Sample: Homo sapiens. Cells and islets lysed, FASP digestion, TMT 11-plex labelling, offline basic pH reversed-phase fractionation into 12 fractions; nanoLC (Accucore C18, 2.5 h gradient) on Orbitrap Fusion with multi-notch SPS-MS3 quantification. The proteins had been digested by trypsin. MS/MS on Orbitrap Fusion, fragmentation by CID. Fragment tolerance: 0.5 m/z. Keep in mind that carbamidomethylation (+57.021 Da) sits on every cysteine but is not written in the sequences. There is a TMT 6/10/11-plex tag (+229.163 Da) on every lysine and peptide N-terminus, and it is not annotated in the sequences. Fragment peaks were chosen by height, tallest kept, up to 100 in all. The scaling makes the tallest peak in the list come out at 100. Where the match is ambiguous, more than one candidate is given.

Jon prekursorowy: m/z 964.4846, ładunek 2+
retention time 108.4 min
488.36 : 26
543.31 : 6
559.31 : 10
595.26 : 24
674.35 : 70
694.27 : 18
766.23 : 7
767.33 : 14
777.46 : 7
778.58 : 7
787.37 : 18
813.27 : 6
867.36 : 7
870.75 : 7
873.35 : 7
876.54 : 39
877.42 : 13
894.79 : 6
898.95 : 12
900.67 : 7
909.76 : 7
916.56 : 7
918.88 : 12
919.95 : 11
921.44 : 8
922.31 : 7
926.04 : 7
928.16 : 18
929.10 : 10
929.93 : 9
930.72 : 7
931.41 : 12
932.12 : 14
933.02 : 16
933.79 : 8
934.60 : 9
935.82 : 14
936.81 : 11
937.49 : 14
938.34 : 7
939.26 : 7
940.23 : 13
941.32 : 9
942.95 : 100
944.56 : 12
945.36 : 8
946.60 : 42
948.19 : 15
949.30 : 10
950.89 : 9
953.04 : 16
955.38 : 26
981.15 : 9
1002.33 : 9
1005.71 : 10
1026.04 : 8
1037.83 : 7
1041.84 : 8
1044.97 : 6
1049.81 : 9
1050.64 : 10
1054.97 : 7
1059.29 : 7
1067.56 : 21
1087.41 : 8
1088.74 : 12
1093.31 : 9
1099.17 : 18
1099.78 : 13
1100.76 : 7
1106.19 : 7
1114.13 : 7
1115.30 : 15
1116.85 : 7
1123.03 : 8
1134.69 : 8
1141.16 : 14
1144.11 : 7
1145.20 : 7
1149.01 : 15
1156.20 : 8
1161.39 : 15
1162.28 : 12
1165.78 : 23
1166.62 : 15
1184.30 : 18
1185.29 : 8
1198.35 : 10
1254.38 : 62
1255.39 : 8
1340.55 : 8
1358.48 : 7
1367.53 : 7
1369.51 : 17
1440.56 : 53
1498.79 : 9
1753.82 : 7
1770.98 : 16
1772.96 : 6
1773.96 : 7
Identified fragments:
  488.36 y(4)
  766.23 y(6) +YD
  1254.38 y(10)
  1369.51 y(11) +D
  1498.79 y(12) +E
  559.31 b(3) +SLE
  674.35 b(4) +D
  787.37 b(5) +L
  1440.56 b(10)
  1753.82 b(13) +LTV
  955.38 prec-H2O^2+
  1255.39 y(10) iso1
Possible peptides:
1. SLEDLCSQYDLTVR: 99%
Precursor error: -0.7 ppm
Cleavages seen: 7 of 13
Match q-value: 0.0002
Taxon: Homo sapiens
Neutral mass: 1926.955 Da